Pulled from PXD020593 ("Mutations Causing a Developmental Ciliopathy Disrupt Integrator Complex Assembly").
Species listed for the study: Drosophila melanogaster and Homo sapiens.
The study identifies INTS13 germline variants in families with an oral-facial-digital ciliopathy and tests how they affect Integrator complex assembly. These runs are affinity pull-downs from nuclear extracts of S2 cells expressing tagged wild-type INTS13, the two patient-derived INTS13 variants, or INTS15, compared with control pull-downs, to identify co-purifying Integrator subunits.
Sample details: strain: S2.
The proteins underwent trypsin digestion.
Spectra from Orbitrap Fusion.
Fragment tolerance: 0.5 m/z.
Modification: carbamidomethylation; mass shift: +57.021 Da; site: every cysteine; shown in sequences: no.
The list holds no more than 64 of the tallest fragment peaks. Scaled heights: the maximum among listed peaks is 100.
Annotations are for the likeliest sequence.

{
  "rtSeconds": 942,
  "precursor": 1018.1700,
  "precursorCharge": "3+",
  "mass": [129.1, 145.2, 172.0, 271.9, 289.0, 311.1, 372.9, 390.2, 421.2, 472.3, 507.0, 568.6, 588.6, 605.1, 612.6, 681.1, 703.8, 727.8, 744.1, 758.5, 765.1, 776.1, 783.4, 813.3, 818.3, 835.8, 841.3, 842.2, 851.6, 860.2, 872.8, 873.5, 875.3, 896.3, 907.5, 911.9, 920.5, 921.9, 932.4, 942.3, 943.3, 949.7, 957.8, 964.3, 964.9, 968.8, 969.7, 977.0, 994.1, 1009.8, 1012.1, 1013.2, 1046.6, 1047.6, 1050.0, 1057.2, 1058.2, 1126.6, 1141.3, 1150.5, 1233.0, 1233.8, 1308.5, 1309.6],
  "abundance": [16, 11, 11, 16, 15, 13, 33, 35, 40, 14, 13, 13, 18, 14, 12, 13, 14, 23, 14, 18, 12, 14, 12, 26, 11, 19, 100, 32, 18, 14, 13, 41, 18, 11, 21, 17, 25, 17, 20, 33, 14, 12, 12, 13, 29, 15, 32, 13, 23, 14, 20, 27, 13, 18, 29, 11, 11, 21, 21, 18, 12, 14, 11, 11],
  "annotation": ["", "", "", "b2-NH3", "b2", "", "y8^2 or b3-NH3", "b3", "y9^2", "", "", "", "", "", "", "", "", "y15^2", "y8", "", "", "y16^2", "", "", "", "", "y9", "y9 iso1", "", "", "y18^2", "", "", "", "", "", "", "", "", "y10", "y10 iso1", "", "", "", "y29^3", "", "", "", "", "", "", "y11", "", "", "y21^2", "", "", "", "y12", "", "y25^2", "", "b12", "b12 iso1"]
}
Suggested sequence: CQTPTPATPRPTPPPPQSQATPPPSSGGSR
Confidence in the match: strong, 90%
Mods: only the fixed ones
Monoisotopic mass: 3051.4832 Da
Error: +1.6 ppm
Intensity explained: 42%
Bonds covered: 13 of 29
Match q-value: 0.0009
Organism: Drosophila melanogaster
Neutral mass: 3051.488 Da